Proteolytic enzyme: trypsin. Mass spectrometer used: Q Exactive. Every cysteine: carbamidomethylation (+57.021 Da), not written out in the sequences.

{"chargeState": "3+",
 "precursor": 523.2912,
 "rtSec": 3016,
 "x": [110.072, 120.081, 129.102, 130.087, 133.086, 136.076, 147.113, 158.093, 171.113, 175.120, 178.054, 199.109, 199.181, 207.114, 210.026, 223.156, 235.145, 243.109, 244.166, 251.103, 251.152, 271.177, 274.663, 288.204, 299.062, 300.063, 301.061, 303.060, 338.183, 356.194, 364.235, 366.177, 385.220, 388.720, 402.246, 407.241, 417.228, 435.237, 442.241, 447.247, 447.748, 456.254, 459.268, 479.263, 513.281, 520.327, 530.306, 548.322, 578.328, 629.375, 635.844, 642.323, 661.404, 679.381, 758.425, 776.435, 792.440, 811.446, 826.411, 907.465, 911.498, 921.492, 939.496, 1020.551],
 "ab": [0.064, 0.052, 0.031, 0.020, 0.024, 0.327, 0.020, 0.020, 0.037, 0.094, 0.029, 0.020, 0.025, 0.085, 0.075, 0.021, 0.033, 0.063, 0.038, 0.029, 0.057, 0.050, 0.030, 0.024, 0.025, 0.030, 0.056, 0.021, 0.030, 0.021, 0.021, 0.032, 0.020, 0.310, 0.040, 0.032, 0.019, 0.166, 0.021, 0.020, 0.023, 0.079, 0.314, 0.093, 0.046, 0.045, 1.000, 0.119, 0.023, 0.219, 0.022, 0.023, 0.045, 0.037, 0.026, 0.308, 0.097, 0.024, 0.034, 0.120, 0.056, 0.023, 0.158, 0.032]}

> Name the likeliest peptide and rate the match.
PTVHLLDYVAGNIR
Posterior probability: 99%

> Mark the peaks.
y5 = 530.306; immonium Y = 136.076; y4 = 459.268; b7(2+) = 388.720; b7 = 776.435; y6 = 629.375; b4 = 435.237; b8 = 939.496; y8 = 907.465; b5 = 548.322; y7 = 792.440; y1 = 175.120; int HLLD = 479.263; immonium H = 110.072; int AGN = 243.109; int HL = 251.152; a8 = 911.498; y2-17 = 271.177; y5-17 = 513.281; a5 = 520.327; b6 = 661.404; y3 = 402.246; a2 = 171.113; a4 = 407.241; y9 = 1020.551; b5(2+) = 274.663; int TVH = 338.183; b7-18 = 758.425; y2 = 288.204; b8-18 = 921.492; y11(2+) = 635.844; y4-17 = 442.241; int HL-28 = 223.156; int AGNI = 356.194; int HLL = 364.235; y3-17 = 385.220; y1-17 = 158.093; b2 = 199.109; b4-18 = 417.228

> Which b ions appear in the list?
b2, b4, b5, b6, b7 and b8.

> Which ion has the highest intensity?
Assignment for m/z 530.306: y5, i.e. the last 5 residues (AGNIR), charge 1+.